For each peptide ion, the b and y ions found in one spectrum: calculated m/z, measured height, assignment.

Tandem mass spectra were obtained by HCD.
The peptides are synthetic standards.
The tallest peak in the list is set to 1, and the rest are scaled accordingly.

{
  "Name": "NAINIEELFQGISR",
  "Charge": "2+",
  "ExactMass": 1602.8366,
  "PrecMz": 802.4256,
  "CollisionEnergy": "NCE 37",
  "masses": [1429.73, 1418.76, 1305.68, 1191.64, 1078.55, 1044.54, 949.51, 820.47, 784.38, 707.38, 655.34, 560.32, 526.30, 432.26, 413.21, 375.24, 299.17, 262.15, 186.09, 175.12],
  "heights": [0.04, 0.11, 0.88, 0.41, 1.00, 0.01, 0.50, 0.46, 0.02, 0.46, 0.02, 0.20, 0.07, 0.33, 0.21, 0.04, 0.80, 0.28, 0.96, 0.22],
  "assignment": ["b13", "y12", "y11", "y10", "y9", "b9", "y8", "y7", "b7", "y6", "b6", "y5", "b5", "y4", "b4", "y3", "b3", "y2", "b2", "y1"]
}

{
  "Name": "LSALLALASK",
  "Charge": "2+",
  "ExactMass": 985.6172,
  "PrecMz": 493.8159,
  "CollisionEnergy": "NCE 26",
  "masses": [873.54, 786.51, 715.47, 602.39, 569.37, 498.33, 489.30, 418.27, 393.76, 385.24, 358.24, 305.18, 301.70, 272.16, 234.14, 201.12, 147.11],
  "heights": [0.73, 1.00, 0.44, 0.78, 0.04, 0.04, 0.45, 0.13, 0.02, 0.16, 0.04, 0.12, 0.01, 0.26, 0.08, 0.46, 0.03],
  "assignment": ["y9", "y8", "y7", "y6", "b6", "b5", "y5", "y4", "y8^2", "b4", "y7^2", "y3", "y6^2", "b3", "y2", "b2", "y1"]
}

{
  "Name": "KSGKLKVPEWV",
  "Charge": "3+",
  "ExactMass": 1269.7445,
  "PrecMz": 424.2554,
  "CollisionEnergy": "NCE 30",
  "masses": [967.59, 741.50, 642.43, 577.34, 528.32, 514.33, 499.81, 484.30, 419.78, 401.25, 371.25, 304.17, 273.16, 216.13, 118.09],
  "heights": [0.05, 0.23, 0.05, 0.44, 0.07, 0.09, 0.05, 0.78, 0.07, 0.05, 0.07, 0.19, 0.05, 0.04, 1.00],
  "assignment": ["b9", "b7", "b6", "b10^2", "y9^2", "b5", "y8^2", "b9^2", "b8^2", "b4", "b7^2", "y2", "b3", "b2", "y1"]
}

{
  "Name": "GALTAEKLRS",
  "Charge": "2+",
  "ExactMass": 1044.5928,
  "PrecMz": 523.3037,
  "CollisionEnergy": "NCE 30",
  "masses": [917.54, 804.46, 784.46, 703.41, 632.37, 543.28, 503.33, 494.79, 470.78, 459.27, 414.23, 402.73, 375.24, 352.21, 343.20, 262.15, 242.15, 129.07, 106.05],
  "heights": [0.15, 1.00, 0.06, 0.70, 0.48, 0.05, 0.30, 0.16, 0.26, 0.71, 0.07, 0.91, 0.14, 0.09, 0.22, 0.08, 0.25, 0.07, 0.10],
  "assignment": ["y8", "y7", "b8", "y6", "y5", "b6", "y4", "y9^2", "b9^2", "y8^2", "b5", "y7^2", "y3", "y6^2", "b4", "y2", "b3", "b2", "y1"]
}

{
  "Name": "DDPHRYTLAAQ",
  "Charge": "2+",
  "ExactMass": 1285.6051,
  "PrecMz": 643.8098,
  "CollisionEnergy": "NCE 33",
  "masses": [1140.54, 1069.51, 1056.56, 998.47, 959.51, 885.38, 822.45, 784.34, 621.27, 570.78, 535.26, 528.78, 499.74, 480.26, 465.17, 443.20, 411.73, 402.23, 392.67, 311.14, 289.15, 231.06, 218.11, 147.08],
  "heights": [0.12, 0.15, 0.03, 0.09, 0.06, 0.09, 0.10, 0.02, 0.05, 0.08, 0.32, 0.23, 0.25, 0.03, 0.02, 0.35, 0.01, 0.02, 0.05, 0.01, 0.07, 0.04, 0.48, 1.00],
  "assignment": ["b10", "b9", "y9", "b8", "y8", "b7", "y7", "b6", "b5", "b10^2", "b9^2", "y9^2", "b8^2", "y8^2", "b4", "b7^2", "y7^2", "y4", "b6^2", "b5^2", "y3", "b2", "y2", "y1"]
}

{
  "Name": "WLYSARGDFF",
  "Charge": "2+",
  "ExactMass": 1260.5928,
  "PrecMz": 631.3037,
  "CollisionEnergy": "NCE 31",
  "masses": [1096.52, 1075.52, 962.44, 949.45, 799.37, 712.34, 641.30, 481.72, 463.23, 313.15, 300.17, 166.09],
  "heights": [0.03, 0.23, 1.00, 0.06, 0.29, 0.06, 0.02, 0.01, 0.02, 0.03, 0.22, 0.07],
  "assignment": ["b9", "y9", "y8", "b8", "y7", "y6", "y5", "y8^2", "b3", "y2", "b2", "y1"]
}

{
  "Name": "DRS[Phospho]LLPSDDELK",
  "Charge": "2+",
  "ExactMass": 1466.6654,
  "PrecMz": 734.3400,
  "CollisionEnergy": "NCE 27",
  "masses": [1321.57, 1208.48, 1196.54, 1079.44, 1029.55, 964.41, 916.46, 849.39, 803.38, 762.35, 706.33, 676.83, 665.30, 619.29, 604.75, 552.22, 540.22, 504.27, 439.13, 389.24, 272.14, 260.20, 147.11],
  "heights": [0.21, 0.31, 0.06, 0.15, 0.10, 0.16, 0.18, 0.02, 1.00, 0.02, 0.03, 0.53, 0.87, 0.04, 0.03, 0.03, 0.01, 0.25, 0.09, 0.13, 0.08, 0.35, 0.26],
  "assignment": ["b11", "b10", "y10", "b9", "y9", "b8", "y8", "b7", "y7", "b6", "y6", "y11^2", "b5", "y5", "b10^2", "b4", "b9^2", "y4", "b3", "y3", "b2", "y2", "y1"]
}

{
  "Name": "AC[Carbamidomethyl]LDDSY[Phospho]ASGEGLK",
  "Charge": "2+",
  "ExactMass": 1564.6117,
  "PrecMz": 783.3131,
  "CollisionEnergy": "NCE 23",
  "masses": [1334.55, 1249.41, 1221.47, 1106.44, 991.41, 904.38, 747.79, 667.78, 662.24, 661.35, 590.31, 575.21, 503.28, 460.19, 345.16, 317.22, 232.08, 147.11],
  "heights": [0.74, 0.08, 0.92, 0.88, 0.32, 0.23, 0.39, 0.44, 0.07, 0.26, 0.31, 0.08, 0.06, 0.25, 0.36, 0.09, 1.00, 0.10],
  "assignment": ["y12", "b11", "y11", "y10", "y9", "y8", "y13^2", "y12^2", "b6", "y7", "y6", "b5", "y5", "b4", "b3", "y3", "b2", "y1"]
}

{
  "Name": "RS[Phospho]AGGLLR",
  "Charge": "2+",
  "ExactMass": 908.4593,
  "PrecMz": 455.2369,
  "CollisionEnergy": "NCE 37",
  "masses": [622.27, 586.37, 515.33, 509.19, 458.31, 324.11, 288.20, 175.12],
  "heights": [0.09, 0.37, 0.19, 0.06, 0.03, 0.07, 0.06, 1.00],
  "assignment": ["b6", "y6", "y5", "b5", "y4", "b2", "y2", "y1"]
}

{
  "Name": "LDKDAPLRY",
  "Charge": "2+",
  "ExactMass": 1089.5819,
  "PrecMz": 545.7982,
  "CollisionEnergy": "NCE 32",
  "masses": [977.51, 862.48, 734.38, 619.36, 548.32, 543.28, 489.26, 472.24, 455.26, 431.74, 357.21, 338.18, 229.12, 182.08],
  "heights": [0.16, 0.25, 1.00, 0.87, 0.65, 0.08, 0.32, 0.16, 0.02, 0.47, 0.02, 0.04, 0.07, 0.20],
  "assignment": ["y8", "y7", "y6", "y5", "y4", "b5", "y8^2", "b4", "b8^2", "y7^2", "b3", "y2", "b2", "y1"]
}

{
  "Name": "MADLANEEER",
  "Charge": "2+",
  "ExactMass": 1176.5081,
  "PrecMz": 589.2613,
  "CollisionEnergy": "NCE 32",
  "masses": [1046.47, 975.44, 860.41, 747.33, 676.29, 562.25, 502.23, 433.20, 431.20, 318.11, 304.16, 203.08, 175.12],
  "heights": [0.38, 0.80, 0.42, 1.00, 0.56, 0.13, 0.02, 0.11, 0.05, 0.79, 0.15, 0.35, 0.13],
  "assignment": ["y9", "y8", "y7", "y6", "y5", "y4", "b5", "y3", "b4", "b3", "y2", "b2", "y1"]
}